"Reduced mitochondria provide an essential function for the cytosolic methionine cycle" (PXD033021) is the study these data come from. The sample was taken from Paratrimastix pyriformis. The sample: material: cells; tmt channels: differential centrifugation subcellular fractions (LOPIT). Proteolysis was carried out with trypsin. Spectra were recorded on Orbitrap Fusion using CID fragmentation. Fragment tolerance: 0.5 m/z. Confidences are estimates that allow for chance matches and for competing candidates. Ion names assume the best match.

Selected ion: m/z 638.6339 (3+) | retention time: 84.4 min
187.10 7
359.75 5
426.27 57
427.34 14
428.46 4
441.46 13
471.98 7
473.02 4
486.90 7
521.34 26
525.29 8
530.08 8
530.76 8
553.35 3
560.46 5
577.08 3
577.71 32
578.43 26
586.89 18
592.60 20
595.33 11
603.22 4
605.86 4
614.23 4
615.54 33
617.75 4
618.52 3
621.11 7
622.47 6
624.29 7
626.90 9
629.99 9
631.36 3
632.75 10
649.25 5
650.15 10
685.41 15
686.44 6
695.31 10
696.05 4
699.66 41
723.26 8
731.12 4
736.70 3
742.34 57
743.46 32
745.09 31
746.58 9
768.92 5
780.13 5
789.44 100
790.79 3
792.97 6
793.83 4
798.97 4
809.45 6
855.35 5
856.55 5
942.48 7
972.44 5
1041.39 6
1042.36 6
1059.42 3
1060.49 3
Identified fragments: 426.27 (y4); 525.29 (y5); 685.41 (y6); 742.34 (y7); 855.35 (y8); 942.48 (y9); 471.98 (y9++); 553.35 (y10++); 649.25 (b4); 809.45 (b5); 972.44 (b6); 1059.42 (b7); 530.08 (b7++); 586.89 (b8++); 615.54 (b9++); 695.31 (b10++); 745.09 (b11++); 631.36 (b4-H2O); 521.34 (b7-H2O++); 577.71 (b8-H2O++); 632.75 (precursor-H2O+++); 427.34 (y4 13C); 743.46 (y7 13C)
Best hit: [TMT6plex]-TTGC[Carbamidomethyl]C[Carbamidomethyl]YSLGC[Carbamidomethyl]VPGPR
Conf.: 99%
Modified residues: a TMT 6/10/11-plex tag on the N-terminus, carbamidomethylation on C4, carbamidomethylation on C5 and carbamidomethylation on C10 | Calculated mass: 1912.8797 Da | Mass error: +0.1 ppm | Matched intensity: 50% | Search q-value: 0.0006 | From protein: SPRY domain-containing protein (PAPYR_3479, A0ABQ8UUN5) | Location: 65-79 | Protein's organism: Paratrimastix pyriformis | Stretches of unproven order: T1-C4, P12-R15